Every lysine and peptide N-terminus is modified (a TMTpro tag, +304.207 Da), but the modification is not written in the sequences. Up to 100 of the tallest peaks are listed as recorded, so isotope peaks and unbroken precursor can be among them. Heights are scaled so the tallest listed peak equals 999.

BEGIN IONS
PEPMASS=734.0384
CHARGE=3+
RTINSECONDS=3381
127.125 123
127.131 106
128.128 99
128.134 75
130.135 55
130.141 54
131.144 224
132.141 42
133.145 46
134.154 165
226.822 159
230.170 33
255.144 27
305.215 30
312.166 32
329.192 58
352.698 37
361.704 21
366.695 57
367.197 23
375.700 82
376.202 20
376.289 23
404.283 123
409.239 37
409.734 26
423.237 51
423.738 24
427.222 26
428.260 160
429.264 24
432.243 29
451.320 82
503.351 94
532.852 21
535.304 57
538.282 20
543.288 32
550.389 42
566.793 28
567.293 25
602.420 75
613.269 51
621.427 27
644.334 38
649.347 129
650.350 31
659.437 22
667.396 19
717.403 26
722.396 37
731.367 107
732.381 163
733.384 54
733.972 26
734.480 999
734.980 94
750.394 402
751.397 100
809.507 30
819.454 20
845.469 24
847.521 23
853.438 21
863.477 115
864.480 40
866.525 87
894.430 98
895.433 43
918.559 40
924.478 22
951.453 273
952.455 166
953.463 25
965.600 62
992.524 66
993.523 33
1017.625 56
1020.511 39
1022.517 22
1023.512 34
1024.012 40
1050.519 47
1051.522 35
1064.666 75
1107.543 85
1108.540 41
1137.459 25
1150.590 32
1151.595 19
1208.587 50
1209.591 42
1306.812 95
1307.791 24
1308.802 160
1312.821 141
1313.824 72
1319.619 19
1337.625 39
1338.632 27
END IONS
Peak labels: 127.125 = reporter, 127.131 = reporter, 128.128 = reporter, 128.134 = reporter, 130.135 = reporter, 130.141 = reporter, 131.144 = reporter, 132.141 = reporter, 133.145 = reporter, 134.154 = reporter, 255.144 = y2-NH3, 305.215 = intact tag, 312.166 = y3-NH3, 329.192 = y3, 428.260 = y4, 429.264 = y4 isotope, 535.304 = b2, 543.288 = y5, 644.334 = y6, 649.347 = b3, 650.350 = b3 isotope, 722.396 = a4, 731.367 = y7, 732.381 = b4-H2O, 733.384 = b4-H2O isotope, 750.394 = b4, 751.397 = b4 isotope, 845.469 = b5-H2O, 863.477 = b5, 864.480 = b5 isotope, 894.430 = y8, 895.433 = y8 isotope, 951.453 = y9, 952.455 = y9 isotope, 953.463 = y9 2nd isotope, 992.524 = b6, 993.523 = b6 isotope, 1050.519 = y10, 1051.522 = y10 isotope, 1107.543 = y11, 1108.540 = y11 isotope, 1150.590 = b8, 1151.595 = b8 isotope, 1208.587 = y12, 1209.591 = y12 isotope, 1319.619 = y13-H2O, 1337.625 = y13, 1338.632 = y13 isotope
Possible peptides:
* TENTIETGVGYSTDVGPR - 0.99
PTMs: only the fixed ones; Theoretical neutral mass: 2199.0980 Da; Matched intensity: 52%; Backbone bonds with an ion: 14 of 17; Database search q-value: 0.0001; Precursor neutral mass: 2199.093 Da; Order taken from the database: T1-E2, G16-R18
Probable co-eluting peptide: VVVGSTAVK, charge 2, m/z 734.47; its peaks: 451.320 = y1, 503.351 = b2, 550.389 = y2, 602.420 = b3, 621.427 = y3, 659.437 = b4, 809.507 = y5, 847.521 = b6, 866.525 = y6, 918.559 = b7, 1017.625 = b8, 1064.666 = y8

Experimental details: Peptides were generated by digestion with trypsin. These spectra were measured on Orbitrap Fusion Lumos.